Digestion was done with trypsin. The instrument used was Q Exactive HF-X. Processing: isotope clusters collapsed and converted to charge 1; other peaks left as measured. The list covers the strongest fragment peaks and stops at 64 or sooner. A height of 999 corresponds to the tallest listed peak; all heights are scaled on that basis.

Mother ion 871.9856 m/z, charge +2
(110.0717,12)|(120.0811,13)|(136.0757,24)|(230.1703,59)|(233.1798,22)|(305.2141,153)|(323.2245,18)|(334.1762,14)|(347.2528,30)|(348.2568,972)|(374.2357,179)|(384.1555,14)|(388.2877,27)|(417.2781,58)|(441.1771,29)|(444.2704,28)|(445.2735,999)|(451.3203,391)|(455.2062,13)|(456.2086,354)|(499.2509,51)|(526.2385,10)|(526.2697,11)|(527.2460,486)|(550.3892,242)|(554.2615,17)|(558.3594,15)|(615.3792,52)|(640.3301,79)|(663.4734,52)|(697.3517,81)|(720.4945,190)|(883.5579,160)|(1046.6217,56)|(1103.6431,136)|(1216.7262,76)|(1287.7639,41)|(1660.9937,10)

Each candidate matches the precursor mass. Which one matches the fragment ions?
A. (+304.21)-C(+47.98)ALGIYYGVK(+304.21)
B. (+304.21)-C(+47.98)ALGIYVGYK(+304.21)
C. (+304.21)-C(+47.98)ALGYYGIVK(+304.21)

(+304.21)-C(+47.98)ALGYYGIVK(+304.21), candidate C.

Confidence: strong, 90%
Interpreted peaks: 136.0757: immonium Y, 305.2141: cleaved tag, 334.1762: internal LGY, 384.1555: internal GYY, 441.1771: internal GYYG, 451.3203: y1+, 456.2086: b1+, 499.2509: a2+, 527.2460: b2+, 550.3892: y2+, 640.3301: b3+, 663.4734: y3+, 697.3517: b4+, 720.4945: y4+, 883.5579: y5+, 1046.6217: y6+, 1103.6431: y7+, 1216.7262: y8+, 1287.7639: y9+